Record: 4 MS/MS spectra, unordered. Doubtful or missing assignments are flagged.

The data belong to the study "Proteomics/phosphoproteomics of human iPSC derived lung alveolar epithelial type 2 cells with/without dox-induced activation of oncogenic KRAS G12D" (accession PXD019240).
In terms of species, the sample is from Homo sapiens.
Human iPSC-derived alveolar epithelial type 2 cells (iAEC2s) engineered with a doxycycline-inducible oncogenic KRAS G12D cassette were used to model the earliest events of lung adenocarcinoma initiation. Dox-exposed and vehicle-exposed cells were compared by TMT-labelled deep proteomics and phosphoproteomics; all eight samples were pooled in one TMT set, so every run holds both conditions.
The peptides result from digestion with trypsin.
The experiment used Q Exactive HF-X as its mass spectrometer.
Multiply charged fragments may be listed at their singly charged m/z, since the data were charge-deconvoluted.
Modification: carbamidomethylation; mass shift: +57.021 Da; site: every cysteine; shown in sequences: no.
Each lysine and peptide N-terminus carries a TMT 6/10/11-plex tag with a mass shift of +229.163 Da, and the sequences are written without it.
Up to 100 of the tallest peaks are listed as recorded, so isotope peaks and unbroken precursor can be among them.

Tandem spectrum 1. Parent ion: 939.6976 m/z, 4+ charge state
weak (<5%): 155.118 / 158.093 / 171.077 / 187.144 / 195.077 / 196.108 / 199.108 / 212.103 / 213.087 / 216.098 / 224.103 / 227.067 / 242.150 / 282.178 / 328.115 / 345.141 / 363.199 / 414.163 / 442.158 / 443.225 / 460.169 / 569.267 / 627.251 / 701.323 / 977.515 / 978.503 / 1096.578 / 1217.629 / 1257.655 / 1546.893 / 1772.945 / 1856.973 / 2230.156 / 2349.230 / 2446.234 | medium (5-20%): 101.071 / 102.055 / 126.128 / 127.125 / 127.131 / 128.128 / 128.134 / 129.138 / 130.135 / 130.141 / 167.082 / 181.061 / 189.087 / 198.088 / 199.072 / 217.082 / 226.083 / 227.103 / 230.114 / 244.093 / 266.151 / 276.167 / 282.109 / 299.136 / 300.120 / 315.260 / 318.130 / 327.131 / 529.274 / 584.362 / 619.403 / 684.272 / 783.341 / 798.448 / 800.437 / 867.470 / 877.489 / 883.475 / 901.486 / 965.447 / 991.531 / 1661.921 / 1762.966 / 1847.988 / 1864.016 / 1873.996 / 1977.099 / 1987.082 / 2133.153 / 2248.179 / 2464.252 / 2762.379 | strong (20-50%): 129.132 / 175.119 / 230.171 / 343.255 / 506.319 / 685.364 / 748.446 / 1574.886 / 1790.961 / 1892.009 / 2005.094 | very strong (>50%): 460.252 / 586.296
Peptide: IYLEENPEKSETIQDTDTQS(ph)LVGS(ph)PSTR, 95%
Peak annotations: [(586.296, "y6-H3PO4"), (460.252, "y4"), (230.171, "whole tag"), (1892.009, "b12"), (343.255, "b1"), (685.364, "y7-H3PO4"), (1790.961, "b11"), (1574.886, "b9"), (129.132, "tag reporter"), (175.119, "y1"), (506.319, "b2"), (748.446, "b4"), (2005.094, "b13"), (2248.179, "b15"), (991.531, "b6"), (619.403, "b3"), (877.489, "b5"), (128.128, "tag reporter"), (217.082, "SE internal"), (127.131, "tag reporter"), (684.272, "y6"), (2464.252, "b17"), (1873.996, "b12-H2O"), (2133.153, "b14"), (127.125, "tag reporter"), (529.274, "y5-H3PO4"), (315.260, "a1"), (130.135, "tag reporter"), (126.128, "tag reporter"), (129.138, "tag reporter"), (130.141, "tag reporter"), (128.134, "tag reporter"), (244.093, "EN internal"), (276.167, "y2"), (101.071, "Q immonium"), (102.055, "E immonium"), (1987.082, "b13-H2O"), (199.072, "SE-H2O internal"), (798.448, "y8-H3PO4"), (783.341, "y7"), (584.362, "PEK internal"), (1661.921, "b10"), (300.120, "SET-H2O internal"), (230.114, "TQ internal"), (189.087, "ST internal"), (1864.016, "a12"), (1977.099, "a13"), (901.486, "PEKSET internal"), (965.447, "y9-H3PO4"), (226.083, "EN-H2O internal"), (327.131, "QDT-H2O internal"), (318.130, "SET internal"), (1762.966, "a11"), (227.103, "PE internal"), (800.437, "PEKSE internal"), (2762.379, "b20-H3PO4"), (1772.945, "b11-H2O"), (2446.234, "b17-H2O"), (363.199, "y3"), (1546.893, "a9"), (2230.156, "b15-H2O"), (443.225, "y4-NH3"), (1217.629, "b8"), (345.141, "QDT internal"), (2349.230, "b16"), (460.169, "QDTD internal"), (171.077, "ST-H2O internal"), (212.103, "NP internal"), (216.098, "EN-CO internal"), (242.150, "IQ internal"), (199.108, "PE-CO internal"), (627.251, "y5"), (158.093, "y1-NH3")]

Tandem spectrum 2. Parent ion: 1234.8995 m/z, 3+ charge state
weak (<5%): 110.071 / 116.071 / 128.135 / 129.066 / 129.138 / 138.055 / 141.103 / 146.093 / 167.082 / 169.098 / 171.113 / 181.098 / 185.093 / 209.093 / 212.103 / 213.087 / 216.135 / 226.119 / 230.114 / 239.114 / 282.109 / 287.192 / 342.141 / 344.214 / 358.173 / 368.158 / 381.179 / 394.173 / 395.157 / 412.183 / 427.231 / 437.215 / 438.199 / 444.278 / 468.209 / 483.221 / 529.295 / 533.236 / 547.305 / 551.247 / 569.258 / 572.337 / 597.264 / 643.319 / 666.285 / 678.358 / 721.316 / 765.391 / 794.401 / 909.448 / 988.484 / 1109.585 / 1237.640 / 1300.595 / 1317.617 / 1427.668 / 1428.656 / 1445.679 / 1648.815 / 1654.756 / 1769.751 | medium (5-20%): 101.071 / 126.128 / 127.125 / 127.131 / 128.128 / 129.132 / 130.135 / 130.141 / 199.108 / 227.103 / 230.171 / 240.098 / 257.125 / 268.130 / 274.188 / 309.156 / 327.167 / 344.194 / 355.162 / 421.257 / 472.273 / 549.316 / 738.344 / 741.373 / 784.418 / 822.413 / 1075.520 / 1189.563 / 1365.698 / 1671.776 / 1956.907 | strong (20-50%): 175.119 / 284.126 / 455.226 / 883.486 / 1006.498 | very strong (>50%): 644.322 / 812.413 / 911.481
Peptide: GGQGDPAVPTQQPADPSTPEQQNS(ph)PSGSEQFVR, 99%
Peak annotations: [(644.322, "b5"), (911.481, "b8"), (812.413, "b7"), (1006.498, "y9"), (883.486, "a8"), (284.126, "DPA internal"), (455.226, "y8^2"), (175.119, "y1"), (1671.776, "y15-H3PO4"), (784.418, "a7"), (327.167, "PTQ internal"), (741.373, "b6"), (309.156, "PTQ-H2O internal"), (257.125, "QQ internal"), (822.413, "y7"), (1075.520, "y10-H3PO4"), (1189.563, "y11-H3PO4"), (549.316, "y4"), (355.162, "PEQ internal"), (230.171, "whole tag"), (199.108, "PT internal"), (128.128, "tag reporter"), (129.132, "tag reporter"), (421.257, "y3"), (127.131, "tag reporter"), (1365.698, "b12"), (130.141, "tag reporter"), (472.273, "b3"), (101.071, "Q immonium"), (127.125, "tag reporter"), (126.128, "tag reporter"), (1956.907, "y18-H3PO4"), (274.188, "y2"), (130.135, "tag reporter"), (227.103, "PE internal"), (129.138, "tag reporter"), (678.358, "y5"), (167.082, "PS-H2O internal"), (181.098, "PT-H2O internal"), (529.295, "b4"), (765.391, "y6"), (128.135, "tag reporter"), (169.098, "PA internal"), (483.221, "PEQQ internal"), (1237.640, "b11"), (1769.751, "y15"), (988.484, "y9-H2O"), (230.114, "TQ internal"), (358.173, "TQQ internal"), (185.093, "PS internal"), (171.113, "AV internal"), (569.258, "PADPST internal"), (1317.617, "y12-H3PO4"), (1648.815, "b15"), (141.103, "PA-CO internal"), (287.192, "b1"), (212.103, "TQ-H2O internal"), (344.214, "b2"), (794.401, "b7-H2O"), (444.278, "a3"), (597.264, "PEQQN internal"), (381.179, "PADP internal"), (209.093, "PE-H2O internal"), (1109.585, "b10"), (412.183, "QPAD internal"), (1445.679, "y13-H3PO4"), (213.087, "DP internal"), (909.448, "y8"), (226.119, "QP internal"), (468.209, "PADPS internal")]

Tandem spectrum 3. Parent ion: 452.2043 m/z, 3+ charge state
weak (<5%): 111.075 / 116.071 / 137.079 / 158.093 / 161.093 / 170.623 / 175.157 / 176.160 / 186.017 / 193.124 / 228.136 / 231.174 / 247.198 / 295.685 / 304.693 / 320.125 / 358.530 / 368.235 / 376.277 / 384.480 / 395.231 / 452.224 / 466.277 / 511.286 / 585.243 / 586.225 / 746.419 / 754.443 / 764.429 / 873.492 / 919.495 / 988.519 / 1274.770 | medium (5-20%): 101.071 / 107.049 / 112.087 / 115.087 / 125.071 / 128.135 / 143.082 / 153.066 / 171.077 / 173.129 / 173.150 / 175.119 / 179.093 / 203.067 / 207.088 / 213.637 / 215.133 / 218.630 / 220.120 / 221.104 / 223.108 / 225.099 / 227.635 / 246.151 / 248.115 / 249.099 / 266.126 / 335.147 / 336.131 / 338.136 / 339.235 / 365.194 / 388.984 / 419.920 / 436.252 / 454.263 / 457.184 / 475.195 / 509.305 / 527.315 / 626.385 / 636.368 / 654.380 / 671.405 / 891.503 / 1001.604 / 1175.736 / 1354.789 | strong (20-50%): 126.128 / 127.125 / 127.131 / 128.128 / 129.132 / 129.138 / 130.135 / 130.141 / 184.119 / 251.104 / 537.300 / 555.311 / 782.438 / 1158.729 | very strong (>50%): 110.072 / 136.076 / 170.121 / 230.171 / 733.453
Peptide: HSTVQHSYS(ph), 90%; alternatively HSTVQHS(ph)YS, 10%
The doubt is over which residue is modified.
Peak annotations (best match): [(110.072, "H immonium"), (136.076, "Y immonium"), (230.171, "whole tag"), (537.300, "b3-H2O"), (184.119, "b1^2"), (782.438, "b5"), (129.132, "tag reporter"), (555.311, "b3"), (128.128, "tag reporter"), (127.131, "tag reporter"), (130.135, "tag reporter"), (251.104, "y2-H3PO4"), (126.128, "tag reporter"), (130.141, "tag reporter"), (127.125, "tag reporter"), (129.138, "tag reporter"), (654.380, "b4"), (339.235, "a1"), (128.135, "tag reporter"), (225.099, "HS internal"), (338.136, "y3-H3PO4"), (454.263, "b2"), (218.630, "b2-H2O^2"), (475.195, "y4-H3PO4"), (101.071, "Q immonium"), (227.635, "b2^2"), (636.368, "b4-H2O"), (436.252, "b2-H2O"), (891.503, "a6"), (626.385, "a4"), (266.126, "QH internal"), (527.315, "a3"), (365.194, "VQH internal"), (207.088, "HS-H2O internal"), (186.017, "y1"), (764.429, "b5-H2O"), (111.075, "H immonium isotope"), (754.443, "a5"), (231.174, "whole tag isotope"), (137.079, "Y immonium isotope"), (228.136, "VQ internal"), (452.224, "VQHS internal"), (988.519, "b7-H2O"), (919.495, "b6")]

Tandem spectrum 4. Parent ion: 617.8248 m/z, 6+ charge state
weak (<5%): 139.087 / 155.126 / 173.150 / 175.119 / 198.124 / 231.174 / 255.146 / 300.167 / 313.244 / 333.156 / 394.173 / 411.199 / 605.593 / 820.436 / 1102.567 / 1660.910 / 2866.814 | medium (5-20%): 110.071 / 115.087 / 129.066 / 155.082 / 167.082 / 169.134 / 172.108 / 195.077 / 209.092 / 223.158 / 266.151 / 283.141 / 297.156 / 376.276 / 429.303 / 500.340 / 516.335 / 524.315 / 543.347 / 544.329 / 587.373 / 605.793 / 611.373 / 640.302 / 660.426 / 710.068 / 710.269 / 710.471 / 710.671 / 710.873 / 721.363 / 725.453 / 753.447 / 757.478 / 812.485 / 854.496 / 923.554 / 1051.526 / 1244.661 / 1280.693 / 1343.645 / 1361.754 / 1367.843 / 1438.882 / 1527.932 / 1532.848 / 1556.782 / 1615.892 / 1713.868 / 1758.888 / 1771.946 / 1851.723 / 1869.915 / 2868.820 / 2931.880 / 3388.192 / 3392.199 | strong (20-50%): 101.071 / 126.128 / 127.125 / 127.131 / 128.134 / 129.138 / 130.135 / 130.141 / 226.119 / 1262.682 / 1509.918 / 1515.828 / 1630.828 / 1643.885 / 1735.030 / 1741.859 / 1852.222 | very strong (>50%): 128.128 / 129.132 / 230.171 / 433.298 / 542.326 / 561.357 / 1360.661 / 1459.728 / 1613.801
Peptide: RSS(ph)PSARPPDVPGQQPQAAKSPS(ph)PVQGK, 50%; alternatively RSS(ph)PSARPPDVPGQQPQAAKS(ph)PSPVQGK, 30%; alternatively RS(ph)SPSARPPDVPGQQPQAAKSPS(ph)PVQGK, 15%; alternatively RS(ph)SPSARPPDVPGQQPQAAKS(ph)PSPVQGK, 5%
The doubt is over which residue is modified.
Peak annotations (best match): [(1360.661, "b10"), (1459.728, "b11"), (542.326, "b3-H3PO4"), (230.171, "whole tag"), (1613.801, "b13"), (433.298, "y2"), (561.357, "y3"), (129.132, "tag reporter"), (128.128, "tag reporter"), (127.131, "tag reporter"), (1262.682, "b10-H3PO4"), (127.125, "tag reporter"), (101.071, "Q immonium"), (130.141, "tag reporter"), (126.128, "tag reporter"), (1741.859, "b14"), (129.138, "tag reporter"), (130.135, "tag reporter"), (1515.828, "b13-H3PO4"), (1509.918, "y11-H3PO4"), (1643.885, "b14-H3PO4"), (128.134, "tag reporter"), (1735.030, "y13-H3PO4"), (226.119, "QP internal"), (376.276, "y1"), (640.302, "b3"), (283.141, "PGQ internal"), (757.478, "y5"), (544.329, "y3-NH3"), (1438.882, "y10-H3PO4"), (1713.868, "a14"), (1361.754, "b11-H3PO4"), (721.363, "b11-H2O^2"), (725.453, "PQAAK internal"), (543.347, "y3-H2O"), (1367.843, "y9-H3PO4"), (812.485, "PQAAKS internal"), (587.373, "AAKS internal"), (1771.946, "b15-H3PO4"), (155.082, "PG internal"), (500.340, "AAK internal"), (1869.915, "b15"), (923.554, "y7-H3PO4"), (1556.782, "b12"), (297.156, "PQA internal"), (1051.526, "b7"), (516.335, "AKS internal"), (429.303, "AK internal"), (660.426, "y4"), (198.124, "QP-CO internal"), (231.174, "whole tag isotope"), (411.199, "PGQQ internal")]